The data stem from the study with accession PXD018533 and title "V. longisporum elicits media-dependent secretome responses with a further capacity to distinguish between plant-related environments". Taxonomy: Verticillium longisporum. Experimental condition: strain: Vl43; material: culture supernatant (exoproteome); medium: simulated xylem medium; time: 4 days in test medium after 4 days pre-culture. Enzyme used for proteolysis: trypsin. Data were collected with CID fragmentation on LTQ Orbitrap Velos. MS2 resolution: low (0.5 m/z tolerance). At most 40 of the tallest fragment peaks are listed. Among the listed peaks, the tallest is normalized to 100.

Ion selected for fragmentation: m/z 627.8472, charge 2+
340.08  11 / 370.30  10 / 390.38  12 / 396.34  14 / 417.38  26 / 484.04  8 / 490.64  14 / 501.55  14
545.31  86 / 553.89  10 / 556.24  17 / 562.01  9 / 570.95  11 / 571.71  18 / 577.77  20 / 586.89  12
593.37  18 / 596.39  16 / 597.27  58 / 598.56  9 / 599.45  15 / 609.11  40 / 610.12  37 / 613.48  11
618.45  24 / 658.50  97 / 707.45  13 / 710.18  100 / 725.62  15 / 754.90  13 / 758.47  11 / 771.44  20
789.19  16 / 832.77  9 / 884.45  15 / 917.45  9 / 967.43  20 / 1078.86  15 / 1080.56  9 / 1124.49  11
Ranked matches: {"[Gln->pyro-Glu]-QC[Carbamidomethyl]VILLQELR": "confident, 99%"}
Mods: cyclisation to pyroglutamate on the N-terminus and carbamidomethylation on C2 | Chemical formula: C55H95N15O16S | Calculated monoisotopic mass: 1253.6802 Da | Precursor mass error: -0.3 ppm | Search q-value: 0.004 | Neutral mass: 1253.680 Da | Order not shown by the fragments: Q1-V3
What each peak is:
- 417.38: y3
- 484.04: b4
- 545.31: y4
- 597.27: b5
- 658.50: y5
- 710.18: b6
- 771.44: y6
- 884.45: y7
- 967.43: b8
- 1080.56: b9